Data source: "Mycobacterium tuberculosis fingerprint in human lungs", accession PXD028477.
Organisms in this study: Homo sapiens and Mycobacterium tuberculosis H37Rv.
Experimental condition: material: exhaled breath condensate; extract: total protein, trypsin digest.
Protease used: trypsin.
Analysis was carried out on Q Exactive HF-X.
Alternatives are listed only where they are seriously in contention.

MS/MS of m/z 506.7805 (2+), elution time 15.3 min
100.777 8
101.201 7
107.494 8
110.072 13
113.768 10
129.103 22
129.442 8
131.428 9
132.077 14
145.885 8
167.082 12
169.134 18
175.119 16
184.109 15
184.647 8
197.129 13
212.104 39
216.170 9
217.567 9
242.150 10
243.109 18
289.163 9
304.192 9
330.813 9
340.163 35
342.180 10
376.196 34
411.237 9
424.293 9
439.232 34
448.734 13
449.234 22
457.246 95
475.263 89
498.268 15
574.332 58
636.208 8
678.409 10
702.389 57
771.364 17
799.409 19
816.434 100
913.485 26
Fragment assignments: a2 = 169.13 | y1 = 175.12 | int. PN-CO = 184.11 | b2 = 197.13 | int. PN = 212.10 | int. NQ = 243.11 | y2 = 289.16 | int. PNQ = 340.16 | int. NQV = 342.18 | y3 = 376.20 | a4 = 411.24 | b4 = 439.23 | y8-NH3^2+ = 448.73 | y8^2+ = 457.25 | y4 = 475.26 | p-NH3^2+ = 498.27 | y5 = 574.33 | y6 = 702.39 | y7-NH3 = 799.41 | y7 = 816.43 | y8 = 913.49
Matches:
- VPNQVVSNR	almost certain
PTMs: none | Mass error: +0.3 ppm | Backbone bonds with an ion: 8 of 8 | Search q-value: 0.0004 | Protein: Ribose-phosphate pyrophosphokinase (prs, P9WKE3) | Protein positions: 208-216 | Precursor neutral mass: 1011.546 Da | Order not shown by the fragments: none